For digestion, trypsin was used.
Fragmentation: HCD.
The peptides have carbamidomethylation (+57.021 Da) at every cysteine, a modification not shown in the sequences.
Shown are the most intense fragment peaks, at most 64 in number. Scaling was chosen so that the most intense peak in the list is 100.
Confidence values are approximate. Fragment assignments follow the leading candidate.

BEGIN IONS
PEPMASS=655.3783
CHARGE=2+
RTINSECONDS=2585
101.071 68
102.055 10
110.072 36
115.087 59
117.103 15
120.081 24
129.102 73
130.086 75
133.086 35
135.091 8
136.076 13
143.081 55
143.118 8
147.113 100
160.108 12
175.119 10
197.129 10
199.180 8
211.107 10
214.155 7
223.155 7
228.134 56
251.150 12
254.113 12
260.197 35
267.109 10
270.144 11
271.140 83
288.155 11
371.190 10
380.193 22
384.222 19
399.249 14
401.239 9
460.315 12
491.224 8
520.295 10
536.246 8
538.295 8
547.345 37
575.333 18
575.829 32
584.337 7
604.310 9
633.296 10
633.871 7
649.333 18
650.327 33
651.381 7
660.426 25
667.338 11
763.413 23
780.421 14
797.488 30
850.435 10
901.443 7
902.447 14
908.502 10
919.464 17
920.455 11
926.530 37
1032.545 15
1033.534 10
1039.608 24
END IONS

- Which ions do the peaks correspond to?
  147.113: y(1)
260.197: y(2)
460.315: y(4)
547.345: y(5)
660.426: y(6)
797.488: y(7)
399.249: y(7)^2
926.530: y(8)
1039.608: y(9)
584.337: y(10)^2
143.081: b(1)
271.140: b(2)
384.222: b(3)
650.327: b(5)
763.413: b(6)
850.435: b(7)
129.102: y(1)-H2O
130.086: y(1)-NH3
908.502: y(8)-H2O
575.333: y(10)-H2O^2
575.829: y(10)-NH3^2
254.113: b(2)-NH3
633.296: b(5)-NH3
919.464: b(8)-H2O
920.455: b(8)-NH3
1032.545: b(9)-H2O
1033.534: b(9)-NH3
115.087: a(1)
223.155: internal-HI-CO
251.150: internal-HI
267.109: internal-EH
270.144: internal-ISS-H2O
288.155: internal-ISS
371.190: internal-QIE
380.193: internal-IEH
401.239: internal-ISSL
101.071: imm(Q)
102.055: imm(E)
110.072: imm(H)

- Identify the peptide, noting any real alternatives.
  [+43.0058]-VQIEHISSLIK (99%)

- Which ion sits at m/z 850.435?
  Assignment for m/z 850.435: b(7), i.e. the first 7 residues (VQIEHIS), charge 1+.

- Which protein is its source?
  26S proteasome non-ATPase regulatory subunit 11 (PSMD11, O00231), residues 345 to 355.

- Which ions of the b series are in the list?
  b1, b2, b3, b5, b6 and b7.